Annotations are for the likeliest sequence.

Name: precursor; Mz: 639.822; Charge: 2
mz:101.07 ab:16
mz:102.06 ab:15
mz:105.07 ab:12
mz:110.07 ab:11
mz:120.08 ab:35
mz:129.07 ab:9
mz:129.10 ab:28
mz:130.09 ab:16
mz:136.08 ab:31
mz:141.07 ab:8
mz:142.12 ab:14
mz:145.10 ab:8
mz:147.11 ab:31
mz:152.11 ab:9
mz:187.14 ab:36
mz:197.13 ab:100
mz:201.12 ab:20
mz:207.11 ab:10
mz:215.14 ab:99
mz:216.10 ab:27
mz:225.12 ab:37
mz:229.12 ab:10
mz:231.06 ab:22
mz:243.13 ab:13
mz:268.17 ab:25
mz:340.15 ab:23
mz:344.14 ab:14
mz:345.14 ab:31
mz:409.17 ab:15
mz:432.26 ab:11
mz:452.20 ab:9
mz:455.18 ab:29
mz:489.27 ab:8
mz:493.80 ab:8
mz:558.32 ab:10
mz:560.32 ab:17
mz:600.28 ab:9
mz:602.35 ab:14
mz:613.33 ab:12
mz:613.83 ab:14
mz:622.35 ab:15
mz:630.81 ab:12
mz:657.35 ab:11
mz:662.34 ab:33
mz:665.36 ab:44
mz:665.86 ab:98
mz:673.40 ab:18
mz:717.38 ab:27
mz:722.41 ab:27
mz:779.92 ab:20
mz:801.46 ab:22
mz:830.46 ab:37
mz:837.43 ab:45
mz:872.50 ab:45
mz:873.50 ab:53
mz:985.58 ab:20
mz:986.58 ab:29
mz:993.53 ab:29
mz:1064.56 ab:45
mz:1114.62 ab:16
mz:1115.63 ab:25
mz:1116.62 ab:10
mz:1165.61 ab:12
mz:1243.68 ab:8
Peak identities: 147.11 [y1 +K]; 452.20 [y4 +CMA]; 662.34 [y6 +PI]; 129.10 [y1-H2O]; 130.09 [y1-NH3]; 201.12 [y2-NH3]; 600.28 [b6-NH3]; 101.07 [a1]; 630.81 [p-H2O^2+]; 120.08 [imm F]
What it could be:
#1 QGFGNLPICMAK, probability 0.90
PTMs: none; Calculated mass: 1277.6260 Da; Bonds covered: 3 of 11; Stretches of unproven order: Q1-L6, P7-I8, C9-A11
Looks chimeric with: LTAYLDLNLDK (2+), giving 215.14 [b2]; 489.27 [y4]; 602.35 [y5]; 717.38 [y6]; 830.46 [y7]; 993.53 [y8]; 1064.56 [y9]; 1165.61 [y10]

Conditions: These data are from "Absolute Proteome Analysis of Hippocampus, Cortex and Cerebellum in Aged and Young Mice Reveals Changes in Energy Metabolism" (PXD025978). The sample was prepared from Mus musculus. Experimental condition: strain: C57BL/10J; extract: SDS lysate, MED FASP LysC and trypsin digest. The digesting enzyme was trypsin. Spectra were acquired by HCD fragmentation; the instrument was Q Exactive HF.